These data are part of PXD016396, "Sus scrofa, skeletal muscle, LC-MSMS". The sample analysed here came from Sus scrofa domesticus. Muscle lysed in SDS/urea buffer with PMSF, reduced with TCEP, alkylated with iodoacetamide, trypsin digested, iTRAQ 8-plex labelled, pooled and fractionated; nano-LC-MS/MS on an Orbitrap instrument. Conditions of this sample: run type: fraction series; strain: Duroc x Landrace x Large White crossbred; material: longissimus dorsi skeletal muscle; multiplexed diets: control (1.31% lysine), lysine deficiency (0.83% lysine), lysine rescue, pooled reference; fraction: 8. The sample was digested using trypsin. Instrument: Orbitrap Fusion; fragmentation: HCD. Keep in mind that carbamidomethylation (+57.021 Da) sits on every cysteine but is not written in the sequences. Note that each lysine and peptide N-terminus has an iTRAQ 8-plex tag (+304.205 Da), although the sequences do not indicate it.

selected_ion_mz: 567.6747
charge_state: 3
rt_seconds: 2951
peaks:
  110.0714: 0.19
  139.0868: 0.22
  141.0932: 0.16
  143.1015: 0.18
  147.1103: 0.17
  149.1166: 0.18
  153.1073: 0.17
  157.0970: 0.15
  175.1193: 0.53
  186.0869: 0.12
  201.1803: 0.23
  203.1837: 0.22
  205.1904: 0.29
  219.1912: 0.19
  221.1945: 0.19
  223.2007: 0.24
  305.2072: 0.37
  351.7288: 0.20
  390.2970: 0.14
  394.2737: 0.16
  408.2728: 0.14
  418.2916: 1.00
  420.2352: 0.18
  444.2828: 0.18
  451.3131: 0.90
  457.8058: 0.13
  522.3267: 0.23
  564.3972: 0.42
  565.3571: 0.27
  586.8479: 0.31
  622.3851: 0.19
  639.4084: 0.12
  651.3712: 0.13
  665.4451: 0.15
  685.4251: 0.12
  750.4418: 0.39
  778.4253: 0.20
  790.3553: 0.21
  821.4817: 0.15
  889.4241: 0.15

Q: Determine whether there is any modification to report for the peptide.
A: No modifications to list.

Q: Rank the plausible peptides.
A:
#1 IFGQANTTLK (confidence 0.99)

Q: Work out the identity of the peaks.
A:
451.3131 → y1
564.3972 → y2
665.4451 → y3
418.2916 → b1
565.3571 → b2
622.3851 → b3
750.4418 → b4
821.4817 → b5
390.2970 → a1

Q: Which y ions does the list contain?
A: y1, y2 and y3.

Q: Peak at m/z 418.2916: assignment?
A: m/z 418.2916 represents b1, namely the first residue (I), charge 1+.